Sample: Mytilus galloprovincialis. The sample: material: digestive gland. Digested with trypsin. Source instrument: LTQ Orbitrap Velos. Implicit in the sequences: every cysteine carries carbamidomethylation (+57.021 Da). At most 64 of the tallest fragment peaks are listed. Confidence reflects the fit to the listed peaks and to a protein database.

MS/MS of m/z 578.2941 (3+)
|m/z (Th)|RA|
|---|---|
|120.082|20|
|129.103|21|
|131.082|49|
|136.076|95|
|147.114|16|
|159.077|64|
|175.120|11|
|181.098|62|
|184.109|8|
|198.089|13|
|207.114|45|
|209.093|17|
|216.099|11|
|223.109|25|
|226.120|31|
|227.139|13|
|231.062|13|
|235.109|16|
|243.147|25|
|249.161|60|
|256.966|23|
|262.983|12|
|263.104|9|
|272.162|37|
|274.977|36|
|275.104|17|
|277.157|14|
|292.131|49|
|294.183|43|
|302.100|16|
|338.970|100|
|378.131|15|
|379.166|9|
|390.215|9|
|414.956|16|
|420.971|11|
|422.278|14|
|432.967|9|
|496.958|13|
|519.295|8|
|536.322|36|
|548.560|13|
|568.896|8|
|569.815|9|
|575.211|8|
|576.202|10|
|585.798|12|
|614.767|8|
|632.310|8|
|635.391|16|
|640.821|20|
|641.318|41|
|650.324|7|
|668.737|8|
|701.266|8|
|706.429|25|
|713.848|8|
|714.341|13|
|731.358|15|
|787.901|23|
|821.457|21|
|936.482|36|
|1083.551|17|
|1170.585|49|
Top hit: SALYQSFDDAVNKFK, very high, 99%
Mods: none
Calculated mass: 1731.8468 Da
Mass error: +7.9 ppm
Bonds covered: 12 of 14
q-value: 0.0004
Source protein: Dolichyl-diphosphooligosaccharide--protein glycosyltransferase subunit 1 (MGAL_10B066712, A0A8B6DCU4)
Residues: 186-200
Protein's organism: Mytilus galloprovincialis
Precursor neutral mass: 1731.860 Da
Order taken from the database: S1-A2, Y4-Q5
What each peak is: 136.076 = imm(Y) | 159.077 = b2 | 131.082 = a2 | 1170.585 = y10 | 292.131 = internal YQ | 207.114 = internal SF-CO | 294.183 = y2 | 641.318 = y11-NH3^2 | 272.162 = b3 | 536.322 = y4 | 936.482 = y8 | 243.147 = internal NK | 706.429 = y6 | 787.901 = y13^2 | 821.457 = y7 | 129.103 = y1-H2O | 120.082 = imm(F) | 640.821 = y11-H2O^2 | 1083.551 = y9 | 635.391 = y5 | 147.114 = y1 | 302.100 = internal DDA | 235.109 = internal SF | 731.358 = y12^2 | 378.131 = internal FDD | 277.157 = y2-NH3 | 422.278 = y3 | 198.089 = internal QS-H2O | 231.062 = internal DD | 585.798 = y10^2 | 216.099 = internal QS | 390.215 = internal NKF | 263.104 = internal FD | 379.166 = internal YQS | 519.295 = y4-NH3 | 632.310 = b6-H2O | 650.324 = b6